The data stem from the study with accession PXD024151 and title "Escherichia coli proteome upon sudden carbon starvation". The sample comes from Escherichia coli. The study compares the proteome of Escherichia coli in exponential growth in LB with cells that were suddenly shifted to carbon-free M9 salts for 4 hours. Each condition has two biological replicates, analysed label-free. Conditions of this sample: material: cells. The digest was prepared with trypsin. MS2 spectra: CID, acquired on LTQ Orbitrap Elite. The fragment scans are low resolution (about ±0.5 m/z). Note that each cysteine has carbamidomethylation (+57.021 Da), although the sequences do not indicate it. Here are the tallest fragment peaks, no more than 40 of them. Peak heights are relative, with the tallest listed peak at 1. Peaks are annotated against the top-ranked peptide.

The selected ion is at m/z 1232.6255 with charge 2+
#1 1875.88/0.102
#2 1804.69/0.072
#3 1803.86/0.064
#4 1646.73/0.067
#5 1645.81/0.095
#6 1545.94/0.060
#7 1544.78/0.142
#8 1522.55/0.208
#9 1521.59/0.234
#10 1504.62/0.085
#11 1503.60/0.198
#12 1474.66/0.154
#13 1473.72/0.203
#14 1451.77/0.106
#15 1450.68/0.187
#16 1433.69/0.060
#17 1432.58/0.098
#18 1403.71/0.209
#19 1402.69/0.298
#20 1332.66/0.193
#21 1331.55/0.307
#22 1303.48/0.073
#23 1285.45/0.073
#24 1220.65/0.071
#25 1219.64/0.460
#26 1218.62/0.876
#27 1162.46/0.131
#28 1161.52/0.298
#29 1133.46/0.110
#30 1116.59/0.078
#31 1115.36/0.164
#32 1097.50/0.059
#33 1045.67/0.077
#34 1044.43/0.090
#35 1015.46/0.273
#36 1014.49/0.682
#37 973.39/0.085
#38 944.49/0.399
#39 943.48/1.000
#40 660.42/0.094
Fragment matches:
660.42: y6
943.48: y9
944.49: y9 iso1
973.39: b11-H2O
1014.49: y10
1015.46: y10 iso1
1044.43: b12-H2O
1115.36: b13-H2O
1133.46: b13
1161.52: y11
1162.46: y11 iso1
1218.62: y12
1219.64: y12 iso1
1285.45: b15-H2O
1303.48: b15
1331.55: y13
1332.66: y13 iso1
1402.69: y14
1403.71: y14 iso1
1432.58: b16-H2O
1433.69: b16-H2O iso1
1450.68: b16
1451.77: b16 iso1
1473.72: y15
1474.66: y15 iso1
1503.60: b17-H2O
1504.62: b17-H2O iso1
1521.59: b17
1522.55: b17 iso1
1544.78: y16
1545.94: y16 iso1
1645.81: y17
1646.73: y17 iso1
1803.86: y19
1875.88: b21
Likeliest peptide: ICAGGMAGTTAAALGFAPSVALAETR
P(correct): 0.90
Mods: only the fixed ones
Calculated monoisotopic mass: 2463.2250 Da
Precursor mass error: +4.6 ppm
Share of listed intensity explained: 96%
Bonds covered: 12 of 25
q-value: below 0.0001
Measured neutral mass: 2463.236 Da